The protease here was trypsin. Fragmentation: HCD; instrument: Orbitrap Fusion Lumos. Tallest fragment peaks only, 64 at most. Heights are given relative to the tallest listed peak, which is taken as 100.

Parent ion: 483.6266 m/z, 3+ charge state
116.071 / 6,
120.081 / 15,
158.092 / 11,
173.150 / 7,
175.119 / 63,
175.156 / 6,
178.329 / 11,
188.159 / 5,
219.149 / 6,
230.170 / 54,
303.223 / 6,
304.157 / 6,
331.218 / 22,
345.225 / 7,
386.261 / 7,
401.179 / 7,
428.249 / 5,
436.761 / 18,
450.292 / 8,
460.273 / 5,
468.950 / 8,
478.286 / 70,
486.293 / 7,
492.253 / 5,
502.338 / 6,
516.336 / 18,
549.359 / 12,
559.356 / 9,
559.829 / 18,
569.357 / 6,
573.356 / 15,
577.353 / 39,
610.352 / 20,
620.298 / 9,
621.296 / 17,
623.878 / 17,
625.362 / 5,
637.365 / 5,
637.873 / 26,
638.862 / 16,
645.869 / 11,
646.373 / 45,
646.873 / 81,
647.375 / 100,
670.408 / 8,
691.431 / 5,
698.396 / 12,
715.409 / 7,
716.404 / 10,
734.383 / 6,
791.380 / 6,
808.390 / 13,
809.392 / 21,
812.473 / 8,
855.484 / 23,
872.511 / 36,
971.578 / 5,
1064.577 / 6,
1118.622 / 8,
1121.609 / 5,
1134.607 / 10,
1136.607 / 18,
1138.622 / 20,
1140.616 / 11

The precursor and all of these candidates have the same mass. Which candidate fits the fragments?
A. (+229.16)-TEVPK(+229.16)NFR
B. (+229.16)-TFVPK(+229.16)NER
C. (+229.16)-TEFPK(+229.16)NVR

B - (+229.16)-TFVPK(+229.16)NER.

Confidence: secure
Annotated peaks: 175.12 -> y1 | 304.16 -> y2 | 872.51 -> y5 | 436.76 -> y5²⁺ | 971.58 -> y6 | 486.29 -> y6²⁺ | 559.83 -> y7²⁺ | 331.22 -> b1 | 478.29 -> b2 | 577.35 -> b3 | 516.34 -> b5²⁺ | 573.36 -> b6²⁺ | 637.87 -> b7²⁺ | 158.09 -> y1-NH3 | 401.18 -> y3-NH3 | 855.48 -> y5-NH3 | 428.25 -> y5-NH3²⁺ | 460.27 -> b2-H2O | 303.22 -> a1 | 450.29 -> a2 | 549.36 -> a3 | 569.36 -> int. PK(+229.16)N | 120.08 -> immonium F | 230.17 -> tag ion